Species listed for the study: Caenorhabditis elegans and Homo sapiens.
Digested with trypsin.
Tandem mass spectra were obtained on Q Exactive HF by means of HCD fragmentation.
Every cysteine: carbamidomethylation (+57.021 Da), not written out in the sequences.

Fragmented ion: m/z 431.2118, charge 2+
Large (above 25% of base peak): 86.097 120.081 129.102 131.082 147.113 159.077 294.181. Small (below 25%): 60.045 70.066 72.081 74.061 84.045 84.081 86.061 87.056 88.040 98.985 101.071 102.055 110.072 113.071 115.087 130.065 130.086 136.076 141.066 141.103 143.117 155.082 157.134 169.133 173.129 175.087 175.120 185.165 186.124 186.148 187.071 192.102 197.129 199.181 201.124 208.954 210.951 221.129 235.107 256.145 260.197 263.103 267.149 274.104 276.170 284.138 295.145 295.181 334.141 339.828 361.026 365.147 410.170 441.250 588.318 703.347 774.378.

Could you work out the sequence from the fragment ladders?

The precursor, m/z 431.2118 with charge state 2+, has neutral mass 860.409 Da.

y-ion ladder, read starting at the C-terminus, from H2O plus a proton (19.018):
y1 147.113: +128.095 = K
y2 294.181: +147.068 = F
y3 441.250: +147.069 = F
y4 588.318: +147.068 = F
y5 703.347: +115.029 = D
y6 774.378: +71.031 = A
Gap from the last y ion to MH+: 87.04 = S

Reading from the N-terminal end, the b series starts at a proton (1.007):
b2 159.077: +158.070 = a gap consistent with A + S, or G + T
b3 274.104: +115.027 = D

Match = SADFFFK, mass (calc.) = 860.407 Da.

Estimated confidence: almost certain
Fragment assignments: 60.05 a1; 84.08 Imm-K-17; 88.04 Imm-D; 120.08 Imm-F; 129.10 y1-18; 130.09 y1-17; 131.08 a2; 141.07 b2-18; 147.11 y1; 159.08 b2; 187.07 int AD; 235.11 int DF-28; 263.10 int DF; 267.15 int FF-28; 274.10 b3; 276.17 y2-18; 294.18 y2; 295.15 int FF; 334.14 int ADF; 410.17 int DFF; 441.25 y3; 588.32 y4; 703.35 y5; 774.38 y6